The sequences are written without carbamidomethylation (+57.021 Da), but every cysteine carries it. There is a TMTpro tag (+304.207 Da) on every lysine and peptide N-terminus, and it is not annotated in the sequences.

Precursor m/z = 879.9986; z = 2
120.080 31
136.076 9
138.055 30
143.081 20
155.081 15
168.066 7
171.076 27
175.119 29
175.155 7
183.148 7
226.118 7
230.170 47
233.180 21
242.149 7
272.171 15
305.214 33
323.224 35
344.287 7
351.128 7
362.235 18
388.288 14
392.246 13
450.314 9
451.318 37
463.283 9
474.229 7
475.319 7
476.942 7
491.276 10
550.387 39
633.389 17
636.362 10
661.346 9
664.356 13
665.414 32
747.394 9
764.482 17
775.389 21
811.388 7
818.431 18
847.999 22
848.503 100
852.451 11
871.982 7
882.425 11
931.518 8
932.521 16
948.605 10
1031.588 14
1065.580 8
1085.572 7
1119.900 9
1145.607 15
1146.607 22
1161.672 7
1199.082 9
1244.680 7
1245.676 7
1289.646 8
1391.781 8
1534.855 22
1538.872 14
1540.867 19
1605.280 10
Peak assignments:
305.214,cleaved tag
392.246,b1+
451.318,y1+
463.283,b2+
550.387,y2+
636.362,a4+
664.356,b4+
665.414,y3+
747.394,b5-CH4SO+
764.482,y4+
811.388,b5+
818.431,b6-CH4SO+
847.999,p-CH4SO++
882.425,b6+
931.518,b7-CH4SO+
948.605,y6+
1145.607,b9-CH4SO+
1244.680,b10-CH4SO+
1245.676,b10-CH4SO+ 13C
Suggested sequence: SASNM[+15.9949]AIVDVK
Conf.: 0.99
Modified residues: oxidation on M5; Mass error: -0.9 ppm; Source protein: Alpha-2-macroglobulin (A2M, P01023); Position in protein: 1374-1384; Observed mass: 1757.983 Da; Order taken from the database: S3-N4

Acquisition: This one is from Homo sapiens. The digest was prepared with trypsin. Recorded with HCD fragmentation (instrument: Orbitrap Exploris 480).